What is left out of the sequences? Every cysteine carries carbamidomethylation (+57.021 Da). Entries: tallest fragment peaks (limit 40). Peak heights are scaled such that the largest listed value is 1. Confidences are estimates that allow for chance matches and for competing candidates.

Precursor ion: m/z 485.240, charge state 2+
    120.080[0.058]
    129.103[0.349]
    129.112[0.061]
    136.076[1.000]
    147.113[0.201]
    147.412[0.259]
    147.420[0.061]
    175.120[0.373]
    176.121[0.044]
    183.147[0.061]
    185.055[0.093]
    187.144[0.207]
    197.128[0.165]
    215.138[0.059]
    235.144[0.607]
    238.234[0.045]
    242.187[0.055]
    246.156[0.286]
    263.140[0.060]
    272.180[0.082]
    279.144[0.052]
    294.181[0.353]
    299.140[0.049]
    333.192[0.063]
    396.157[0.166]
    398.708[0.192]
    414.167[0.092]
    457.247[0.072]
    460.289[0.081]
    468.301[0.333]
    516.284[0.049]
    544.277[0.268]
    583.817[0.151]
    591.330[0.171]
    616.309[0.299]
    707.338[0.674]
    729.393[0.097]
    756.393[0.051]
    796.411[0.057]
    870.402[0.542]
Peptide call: VYYSYFK (99%)
Molecular formula: C50H64N8O12
Monoisotopic mass: 968.4644 Da
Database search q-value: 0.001
Neutral mass: 968.465 Da
Order not fixed by the main ion series: none
Marked peaks:
120.080  imm(F)
129.103  y1-H2O
136.076  imm(Y)
147.113  y1
235.144  a2
263.140  b2
294.181  y2
396.157  internal-YYS-H2O
414.167  internal-YYS
457.247  y3
544.277  y4
707.338  y5
870.402  y6

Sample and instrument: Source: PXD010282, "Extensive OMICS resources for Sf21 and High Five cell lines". Organisms in this study: Spodoptera frugiperda and Trichoplusia ni. Sample conditions: strain: High Five; material: cells; extract: tryptic peptides, high pH reversed-phase prefractionated; method: MaxQuant Andromeda peak list, HCD FTMS. Proteins were subjected to digestion with trypsin. The software merged each recognised isotope cluster into one peak at charge 1.